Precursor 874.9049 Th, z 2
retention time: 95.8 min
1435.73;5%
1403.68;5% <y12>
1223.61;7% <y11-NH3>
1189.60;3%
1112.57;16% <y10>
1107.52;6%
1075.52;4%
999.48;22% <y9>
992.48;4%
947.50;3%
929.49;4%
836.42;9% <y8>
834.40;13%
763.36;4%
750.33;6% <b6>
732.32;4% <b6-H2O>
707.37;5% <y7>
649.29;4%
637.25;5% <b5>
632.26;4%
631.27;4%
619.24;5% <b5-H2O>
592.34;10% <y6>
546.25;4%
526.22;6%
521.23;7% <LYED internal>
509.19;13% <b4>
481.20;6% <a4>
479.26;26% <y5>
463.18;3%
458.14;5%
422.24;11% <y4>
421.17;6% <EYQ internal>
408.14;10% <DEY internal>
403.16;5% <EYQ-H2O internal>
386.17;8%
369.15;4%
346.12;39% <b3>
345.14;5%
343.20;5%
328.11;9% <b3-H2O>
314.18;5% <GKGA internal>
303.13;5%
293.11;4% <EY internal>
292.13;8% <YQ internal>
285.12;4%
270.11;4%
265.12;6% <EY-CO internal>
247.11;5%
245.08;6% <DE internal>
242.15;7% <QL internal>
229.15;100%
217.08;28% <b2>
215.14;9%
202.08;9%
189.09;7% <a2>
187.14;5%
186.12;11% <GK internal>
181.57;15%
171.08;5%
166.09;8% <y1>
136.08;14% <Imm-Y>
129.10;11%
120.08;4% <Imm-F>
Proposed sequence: TDEYQLYEDIGKGAF
Certainty: 0.99
Not ruled out: none
Molecular formula: C79H113N17O28
Calculated monoisotopic mass: 1747.7941 Da
Error: +0.7 ppm
Explained intensity: 55%
Bonds covered: 11 of 14
Source protein: Calcium/calmodulin-dependent protein kinase type II subunit beta (CAMK2B, Q13554)
Order not fixed by the main ion series: T1-D2, K12-A14

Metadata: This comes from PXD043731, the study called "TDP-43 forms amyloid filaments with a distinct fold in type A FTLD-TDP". The origin of the sample is Homo sapiens. For digestion, chymotrypsin was used. Instrument: Orbitrap Eclipse, HCD.